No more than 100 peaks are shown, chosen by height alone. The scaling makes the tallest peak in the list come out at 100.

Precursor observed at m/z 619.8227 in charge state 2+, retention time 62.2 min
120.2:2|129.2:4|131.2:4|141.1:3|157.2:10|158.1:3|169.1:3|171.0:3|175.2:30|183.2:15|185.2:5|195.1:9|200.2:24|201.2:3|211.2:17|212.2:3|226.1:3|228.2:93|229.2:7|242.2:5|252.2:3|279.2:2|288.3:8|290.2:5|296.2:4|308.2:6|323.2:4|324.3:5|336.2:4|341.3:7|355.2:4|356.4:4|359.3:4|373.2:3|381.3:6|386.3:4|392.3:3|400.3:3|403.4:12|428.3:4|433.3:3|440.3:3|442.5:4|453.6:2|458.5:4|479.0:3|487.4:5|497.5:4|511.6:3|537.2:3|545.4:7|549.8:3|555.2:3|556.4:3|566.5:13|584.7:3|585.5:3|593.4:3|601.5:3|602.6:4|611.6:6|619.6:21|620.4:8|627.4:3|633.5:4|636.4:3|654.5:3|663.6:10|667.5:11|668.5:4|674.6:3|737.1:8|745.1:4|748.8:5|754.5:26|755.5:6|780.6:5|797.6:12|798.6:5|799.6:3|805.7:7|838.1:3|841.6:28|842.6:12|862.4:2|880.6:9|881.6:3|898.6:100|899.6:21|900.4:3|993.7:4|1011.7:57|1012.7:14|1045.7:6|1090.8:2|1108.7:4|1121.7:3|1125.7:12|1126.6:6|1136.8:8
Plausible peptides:
- LNLGSSTYLDR: 99%
Modifications: none
Formula: C53H87N15O19
Calculated monoisotopic mass: 1237.6303 Da
Precursor mass error: +0.5 ppm
Explained intensity: 60%
Bond coverage: 9 of 10
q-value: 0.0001
Protein: Glycerol-3-phosphate dehydrogenase (DR_1019, Q9RVK8)
Protein's organism: Deinococcus radiodurans
Fragment ions:
y8 898.6
b2 228.2
y9 1011.7
y1 175.2
y7 841.6
y6 754.5
a2 200.2
y8 iso1 899.6
b2-NH3 211.2
y9 iso1 1012.7
y4 566.5
y10 1125.7
y3 403.4
y7 iso1 842.6
y5 667.5
y8-H2O 880.6
b3 341.3
y6 iso1 755.5
y10 iso1 1126.6
b4-NH3 381.3
b3-NH3 324.3
y10-NH3 1108.7
y9-H2O 993.7
y5 iso1 668.5

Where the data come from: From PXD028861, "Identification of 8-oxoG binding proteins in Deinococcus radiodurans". The material is from Deinococcus radiodurans R1 = ATCC 13939 = DSM 20539. Conditions of this sample: strain: R1 (ATCC 13939); material: whole-cell lysate; genotype: wild type; treatment: 8-oxoG-modified RNA bait; medium: TGY; time: harvested at OD600 0.8; extract: RNA affinity pull-down eluate. Proteolysis was carried out with trypsin. Spectra were acquired by HCD fragmentation. Expect fragment mass errors of up to 0.5 m/z.